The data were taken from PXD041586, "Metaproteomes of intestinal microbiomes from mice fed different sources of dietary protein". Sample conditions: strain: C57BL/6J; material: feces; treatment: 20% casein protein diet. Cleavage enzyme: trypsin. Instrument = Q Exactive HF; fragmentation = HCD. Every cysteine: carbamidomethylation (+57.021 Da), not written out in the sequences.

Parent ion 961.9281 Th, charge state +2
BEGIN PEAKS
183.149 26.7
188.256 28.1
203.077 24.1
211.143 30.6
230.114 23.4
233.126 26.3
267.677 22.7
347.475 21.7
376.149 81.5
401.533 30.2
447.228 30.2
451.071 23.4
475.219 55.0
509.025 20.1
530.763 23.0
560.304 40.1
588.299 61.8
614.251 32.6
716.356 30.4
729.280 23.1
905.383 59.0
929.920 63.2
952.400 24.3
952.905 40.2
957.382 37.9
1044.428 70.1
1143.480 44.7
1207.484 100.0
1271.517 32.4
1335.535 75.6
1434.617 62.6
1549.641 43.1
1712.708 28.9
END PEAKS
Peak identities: 1207.484: y9 | 376.149: int(PYD) | 1335.535: y10 | 1044.428: y8 | 929.920: precursor-64^2 | 1434.617: y11 | 588.299: b5 | 905.383: y14^2 | 475.219: int(PYDV) | 1143.480: y9-64 | 1549.641: y12 | 952.905: precursor-18^2 | 560.304: a5 | 957.382: y7 | 614.251: y4 | 211.143: b2 | 716.356: b6 | 1712.708: y13 | 183.149: a2 | 729.280: y5
Top candidate: IPYDVQYSDIDYM(+15.99)ER (confidence 99%)
Mods: oxidation on M13
Calculated monoisotopic mass: 1921.8404 Da
Explained intensity: 75%
Backbone bonds with an ion: 10 of 14
Measured neutral mass: 1921.842 Da
Residues whose order the peaks leave open: D9-I10, Y12-R15